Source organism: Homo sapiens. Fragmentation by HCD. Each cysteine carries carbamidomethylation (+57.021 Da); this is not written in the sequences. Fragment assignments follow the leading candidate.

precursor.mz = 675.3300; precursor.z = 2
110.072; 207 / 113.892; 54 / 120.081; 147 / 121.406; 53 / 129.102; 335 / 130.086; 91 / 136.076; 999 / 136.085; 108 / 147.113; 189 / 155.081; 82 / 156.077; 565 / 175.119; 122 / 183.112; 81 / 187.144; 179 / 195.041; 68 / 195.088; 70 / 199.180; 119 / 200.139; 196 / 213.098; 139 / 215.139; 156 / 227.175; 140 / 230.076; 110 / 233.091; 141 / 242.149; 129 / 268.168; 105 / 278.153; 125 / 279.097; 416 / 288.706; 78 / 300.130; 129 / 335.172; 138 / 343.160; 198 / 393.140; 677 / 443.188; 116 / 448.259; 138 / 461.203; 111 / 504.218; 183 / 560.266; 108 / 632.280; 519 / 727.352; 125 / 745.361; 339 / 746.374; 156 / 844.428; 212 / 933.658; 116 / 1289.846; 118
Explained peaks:
y1 +H	156.077
y2 +G	213.098
y3 +S	300.130
y5 +GF	504.218
y7 +GA	632.280
y8 +I	745.361
y9 +V	844.428
b2 +YD	279.097
b3 +N	393.140
y2-18	195.088
y8-18	727.352
int DN	230.076
int IGA	242.149
int DNI	343.160
Imm-H	110.072
Imm-F	120.081
Imm-Y	136.076
Candidate: YDNIVIGAGFSGH
Confidence: near certain, 99%
Mods: none
Calculated monoisotopic mass: 1348.6412 Da
Explained intensity: 60%
Cleavages seen: 9 of 12
Residues whose order the peaks leave open: Y1-D2, G7-A8, G9-F10